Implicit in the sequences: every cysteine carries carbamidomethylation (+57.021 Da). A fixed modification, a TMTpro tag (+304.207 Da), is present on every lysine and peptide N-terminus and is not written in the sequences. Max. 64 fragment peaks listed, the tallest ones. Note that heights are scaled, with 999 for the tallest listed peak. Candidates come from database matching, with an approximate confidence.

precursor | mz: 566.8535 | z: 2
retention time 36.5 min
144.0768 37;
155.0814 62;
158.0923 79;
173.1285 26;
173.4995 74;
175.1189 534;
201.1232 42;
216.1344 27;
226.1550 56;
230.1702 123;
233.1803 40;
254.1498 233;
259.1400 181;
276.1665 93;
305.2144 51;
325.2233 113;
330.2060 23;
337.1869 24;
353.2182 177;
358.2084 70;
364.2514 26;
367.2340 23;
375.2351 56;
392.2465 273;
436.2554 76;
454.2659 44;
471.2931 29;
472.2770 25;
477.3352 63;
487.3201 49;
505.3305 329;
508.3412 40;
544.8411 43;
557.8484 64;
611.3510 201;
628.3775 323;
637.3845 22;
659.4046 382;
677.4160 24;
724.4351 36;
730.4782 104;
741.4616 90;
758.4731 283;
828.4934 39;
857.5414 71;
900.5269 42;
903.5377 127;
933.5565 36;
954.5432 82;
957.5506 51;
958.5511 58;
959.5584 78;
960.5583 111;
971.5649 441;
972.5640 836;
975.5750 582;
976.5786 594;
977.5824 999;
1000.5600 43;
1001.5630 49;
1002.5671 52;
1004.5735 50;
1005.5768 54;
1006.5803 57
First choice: SLPGVVTR (near certain, 99%)
Molecular formula: C44[13C]7H90N12[15N]2O14 | Monoisotopic mass: 1131.6936 Da | Matched intensity: 42% | Neutral mass: 1131.692 Da | Order not shown by the fragments: P3-G4
Peak assignments:
144.0768 37 = unassigned;
155.0814 62 = unassigned;
158.0923 79 = y1-NH3;
173.1285 26 = unassigned;
173.4995 74 = unassigned;
175.1189 534 = y1;
201.1232 42 = unassigned;
216.1344 27 = unassigned;
226.1550 56 = unassigned;
230.1702 123 = unassigned;
233.1803 40 = unassigned;
254.1498 233 = internal-PGV;
259.1400 181 = y2-NH3;
276.1665 93 = y2;
305.2144 51 = whole tag;
325.2233 113 = unassigned;
330.2060 23 = unassigned;
337.1869 24 = unassigned;
353.2182 177 = internal-PGVV;
358.2084 70 = y3-NH3;
364.2514 26 = a1;
367.2340 23 = internal-LPGV;
375.2351 56 = y3;
392.2465 273 = b1;
436.2554 76 = unassigned;
454.2659 44 = internal-PGVVT;
471.2931 29 = unassigned;
472.2770 25 = unassigned;
477.3352 63 = a2;
487.3201 49 = b2-H2O;
505.3305 329 = b2;
508.3412 40 = unassigned;
544.8411 43 = unassigned;
557.8484 64 = parent-H2O²⁺;
611.3510 201 = y6-NH3;
628.3775 323 = y6;
637.3845 22 = unassigned;
659.4046 382 = b4;
677.4160 24 = unassigned;
724.4351 36 = y7-NH3;
730.4782 104 = a5;
741.4616 90 = y7;
758.4731 283 = b5;
828.4934 39 = unassigned;
857.5414 71 = b6;
900.5269 42 = unassigned;
903.5377 127 = unassigned;
933.5565 36 = unassigned;
954.5432 82 = unassigned;
957.5506 51 = unassigned;
958.5511 58 = unassigned;
959.5584 78 = unassigned;
960.5583 111 = unassigned;
971.5649 441 = unassigned;
972.5640 836 = unassigned;
975.5750 582 = unassigned;
976.5786 594 = unassigned;
977.5824 999 = unassigned;
1000.5600 43 = unassigned;
1001.5630 49 = unassigned;
1002.5671 52 = unassigned;
1004.5735 50 = unassigned;
1005.5768 54 = unassigned;
1006.5803 57 = unassigned

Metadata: The sample is from Rattus norvegicus. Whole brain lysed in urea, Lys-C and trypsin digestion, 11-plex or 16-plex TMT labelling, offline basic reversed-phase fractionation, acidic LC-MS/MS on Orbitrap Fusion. Sample details: material: whole brain. The proteins had been digested by trypsin. Note that the data were acquired on Orbitrap Fusion with HCD fragmentation.